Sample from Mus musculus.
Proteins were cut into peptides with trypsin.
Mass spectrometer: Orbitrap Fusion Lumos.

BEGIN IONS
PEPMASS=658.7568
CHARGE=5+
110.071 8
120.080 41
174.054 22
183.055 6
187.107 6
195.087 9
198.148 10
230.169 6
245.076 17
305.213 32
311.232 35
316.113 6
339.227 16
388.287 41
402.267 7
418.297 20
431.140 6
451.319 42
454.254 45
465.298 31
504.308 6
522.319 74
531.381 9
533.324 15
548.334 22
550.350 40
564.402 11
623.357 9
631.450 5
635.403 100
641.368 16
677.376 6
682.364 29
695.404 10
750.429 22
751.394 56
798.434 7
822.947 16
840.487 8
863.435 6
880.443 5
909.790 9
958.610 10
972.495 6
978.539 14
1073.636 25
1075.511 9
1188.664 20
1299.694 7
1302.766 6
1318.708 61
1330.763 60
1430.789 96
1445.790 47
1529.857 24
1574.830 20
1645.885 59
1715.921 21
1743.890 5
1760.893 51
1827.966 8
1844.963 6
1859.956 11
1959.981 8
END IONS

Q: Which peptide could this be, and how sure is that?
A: (tmtpro)-IDW(diox)FK(tmtpro)DEADVLEDDRTHIK(tmtpro)
Probability correct: 90%

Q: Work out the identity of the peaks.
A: {"imm H": 110.071, "imm F": 120.080, "int. DE": 245.076, "whole tag": 305.213, "int. DEA": 316.113, "b1": 418.297, "int. DEAD": 431.140, "y1": 451.319, "b2": 533.324, "int. K(tmtpro)D": 548.334, "y2": 564.402, "int. K(tmtpro)DE": 677.376, "int. FK(tmtpro)D": 695.404, "b3": 751.394, "y11^2": 822.947, "b4-18": 880.443, "y5": 958.610, "y6": 1073.636, "y7": 1188.664, "y8-18": 1299.694, "a5": 1302.766, "b5": 1330.763, "y9": 1430.789, "b6": 1445.790, "y10": 1529.857, "b7": 1574.830, "y12": 1715.921, "b9": 1760.893, "y13": 1844.963, "b10": 1859.956, "y14": 1959.981}